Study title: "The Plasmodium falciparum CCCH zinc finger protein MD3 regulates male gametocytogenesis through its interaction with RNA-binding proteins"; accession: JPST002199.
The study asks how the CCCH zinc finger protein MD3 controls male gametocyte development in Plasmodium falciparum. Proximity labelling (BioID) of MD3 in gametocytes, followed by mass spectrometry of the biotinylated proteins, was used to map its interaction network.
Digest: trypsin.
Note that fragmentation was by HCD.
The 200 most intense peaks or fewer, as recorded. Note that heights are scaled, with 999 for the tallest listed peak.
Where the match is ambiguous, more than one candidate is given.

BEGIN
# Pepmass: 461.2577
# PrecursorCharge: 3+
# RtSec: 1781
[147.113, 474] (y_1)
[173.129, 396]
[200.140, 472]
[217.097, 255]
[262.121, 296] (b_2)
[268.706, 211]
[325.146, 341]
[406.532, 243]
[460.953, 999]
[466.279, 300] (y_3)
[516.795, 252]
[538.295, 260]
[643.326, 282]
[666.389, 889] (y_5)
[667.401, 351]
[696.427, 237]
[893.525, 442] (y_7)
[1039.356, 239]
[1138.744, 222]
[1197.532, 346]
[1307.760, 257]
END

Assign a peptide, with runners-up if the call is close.
FNNLNISLYRK
P(correct): 99%

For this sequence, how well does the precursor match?
The calculated m/z equals 461.2577; accordingly, the error equals -0.1 ppm.

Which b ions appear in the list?
b2.

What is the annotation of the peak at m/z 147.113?
The ion observed at m/z 147.113 is y_1. It represents the last residue (K), charge 1+.